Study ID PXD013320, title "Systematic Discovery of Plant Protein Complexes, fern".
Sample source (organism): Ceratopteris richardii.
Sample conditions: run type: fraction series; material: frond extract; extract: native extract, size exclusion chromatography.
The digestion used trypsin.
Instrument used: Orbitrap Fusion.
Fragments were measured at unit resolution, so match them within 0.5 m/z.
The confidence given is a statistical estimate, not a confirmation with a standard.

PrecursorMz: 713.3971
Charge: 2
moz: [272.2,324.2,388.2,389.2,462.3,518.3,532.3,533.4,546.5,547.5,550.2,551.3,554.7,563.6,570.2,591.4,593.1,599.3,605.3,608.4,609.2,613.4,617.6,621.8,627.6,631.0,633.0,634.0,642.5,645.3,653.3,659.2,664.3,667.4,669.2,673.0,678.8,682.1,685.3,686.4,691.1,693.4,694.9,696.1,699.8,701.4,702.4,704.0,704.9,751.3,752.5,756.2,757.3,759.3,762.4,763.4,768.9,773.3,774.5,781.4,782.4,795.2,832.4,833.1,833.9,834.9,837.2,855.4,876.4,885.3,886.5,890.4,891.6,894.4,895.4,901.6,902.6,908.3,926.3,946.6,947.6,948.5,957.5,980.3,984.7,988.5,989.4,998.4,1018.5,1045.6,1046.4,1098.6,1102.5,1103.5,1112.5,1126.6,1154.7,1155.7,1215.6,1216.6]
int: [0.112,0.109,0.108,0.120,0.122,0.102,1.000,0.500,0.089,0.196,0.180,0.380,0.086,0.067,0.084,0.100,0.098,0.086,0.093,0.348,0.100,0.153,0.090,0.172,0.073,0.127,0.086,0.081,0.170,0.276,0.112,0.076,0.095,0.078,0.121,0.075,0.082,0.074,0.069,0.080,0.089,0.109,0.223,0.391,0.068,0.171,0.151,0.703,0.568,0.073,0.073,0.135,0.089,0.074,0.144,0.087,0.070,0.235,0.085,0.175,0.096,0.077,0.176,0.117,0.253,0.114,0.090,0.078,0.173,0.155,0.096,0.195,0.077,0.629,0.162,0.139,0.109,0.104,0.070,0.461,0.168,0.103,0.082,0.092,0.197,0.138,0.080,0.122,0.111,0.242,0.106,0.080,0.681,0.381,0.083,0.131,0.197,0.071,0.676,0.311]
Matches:
  PILGGSQQLPYPR - 99%
Chemical formula: C65H104N18O18; Precursor mass error: +1.4 ppm; Cleavages seen: 8 of 12; Protein: Lipoxygenase (KP509_04G085100, A0A8T2UYV8); Protein positions: 298-310; Organism: Ceratopteris richardii; Neutral mass: 1424.780 Da
Peak assignments: 532.3 = y4, 704.0 = precursor-H2O++, 1102.5 = y10, 1215.6 = y11, 894.4 = b9, 1103.5 = y10 13C, 608.4 = y11++, 1216.6 = y11 13C, 645.3 = y5, 1045.6 = y9, 773.3 = y6, 1154.7 = b11, 781.4 = b8, 876.4 = b9-H2O, 895.4 = b9 13C, 988.5 = y8, 653.3 = b7, 272.2 = y2, 324.2 = b3, 1046.4 = y9 13C, 782.4 = b8 13C, 774.5 = y6 13C, 989.4 = y8 13C, 1155.7 = b11 13C